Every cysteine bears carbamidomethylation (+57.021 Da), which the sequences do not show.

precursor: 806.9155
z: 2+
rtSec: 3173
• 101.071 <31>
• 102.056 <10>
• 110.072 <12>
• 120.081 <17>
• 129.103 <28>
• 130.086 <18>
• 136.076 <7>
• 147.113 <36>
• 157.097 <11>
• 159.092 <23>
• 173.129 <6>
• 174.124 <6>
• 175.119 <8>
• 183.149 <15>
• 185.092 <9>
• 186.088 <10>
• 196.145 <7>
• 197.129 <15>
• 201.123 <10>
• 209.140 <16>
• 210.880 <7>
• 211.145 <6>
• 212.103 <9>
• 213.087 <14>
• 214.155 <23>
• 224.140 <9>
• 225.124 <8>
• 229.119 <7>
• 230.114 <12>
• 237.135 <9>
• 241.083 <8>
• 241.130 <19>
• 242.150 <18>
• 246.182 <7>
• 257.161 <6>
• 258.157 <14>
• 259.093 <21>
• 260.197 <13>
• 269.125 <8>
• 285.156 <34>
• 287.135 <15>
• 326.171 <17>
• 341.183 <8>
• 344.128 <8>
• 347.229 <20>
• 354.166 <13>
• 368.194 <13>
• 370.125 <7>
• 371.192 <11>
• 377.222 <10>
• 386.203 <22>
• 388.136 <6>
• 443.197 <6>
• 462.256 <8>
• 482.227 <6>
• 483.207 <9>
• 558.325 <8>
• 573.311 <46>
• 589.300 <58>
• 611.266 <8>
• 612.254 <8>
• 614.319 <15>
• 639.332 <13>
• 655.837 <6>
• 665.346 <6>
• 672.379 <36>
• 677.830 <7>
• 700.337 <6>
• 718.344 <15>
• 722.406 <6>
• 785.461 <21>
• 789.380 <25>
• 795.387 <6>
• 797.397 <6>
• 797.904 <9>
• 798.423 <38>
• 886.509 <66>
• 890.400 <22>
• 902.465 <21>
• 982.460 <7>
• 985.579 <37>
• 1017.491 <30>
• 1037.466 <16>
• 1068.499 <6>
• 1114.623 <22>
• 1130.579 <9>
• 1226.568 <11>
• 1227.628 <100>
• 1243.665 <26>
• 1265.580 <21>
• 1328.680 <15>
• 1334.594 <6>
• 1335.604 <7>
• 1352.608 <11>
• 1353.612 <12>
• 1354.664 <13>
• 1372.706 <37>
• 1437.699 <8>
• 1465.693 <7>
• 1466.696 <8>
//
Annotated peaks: immonium Q at 101.071 | immonium E at 102.056 | a2 at 129.103 | y1-NH3 at 130.086 | y1 at 147.113 | b2 at 157.097 | y2 at 246.182 | a3 at 257.161 | internal GQT-H2O at 269.125 | b3 at 285.156 | internal GQT at 287.135 | internal PID at 326.171 | internal PDM at 344.128 | b4-H2O at 368.194 | y3 at 377.222 | b4 at 386.203 | internal PDMV at 443.197 | y5 at 589.300 | y11^2 at 614.319 | internal PIDLAE at 639.332 | y12-H2O^2 at 655.837 | y6-H2O at 700.337 | y6 at 718.344 | y7 at 789.380 | parent-H2O^2 at 797.904 | y8 at 902.465 | y9 at 1017.491 | y10 at 1130.579 | y11 at 1227.628 | y12 at 1328.680
Putative peptide: VGQTPIDLAEPDMVK (0.99)
Modifications: none
Error: -0.8 ppm
Share of listed intensity explained: 38%
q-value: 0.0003
Protein: Protein phosphatase 1 regulatory subunit 12B (LOC116303719, A0A6P8IQ19)
Observed mass: 1611.816 Da
Probable second peptide in the scan: QLEEEVTLVGNNLR (2+, m/z 807.43): y1 at 175.119 | b2 at 242.150 | b3 at 371.192 | y5 at 573.311 | y6 at 672.379 | y7 at 785.461 | y8 at 886.509 | y9 at 985.579 | y10 at 1114.623 | y11 at 1243.665 | y12 at 1372.706

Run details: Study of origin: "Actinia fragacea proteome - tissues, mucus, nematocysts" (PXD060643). Source organism: Actinia fragacea. Sample details: extract: SDT buffer protein extract, trypsin digest. Proteins were cut into peptides with trypsin. The peptide ions were fragmented by HCD; the mass spectrometer was Q Exactive HF.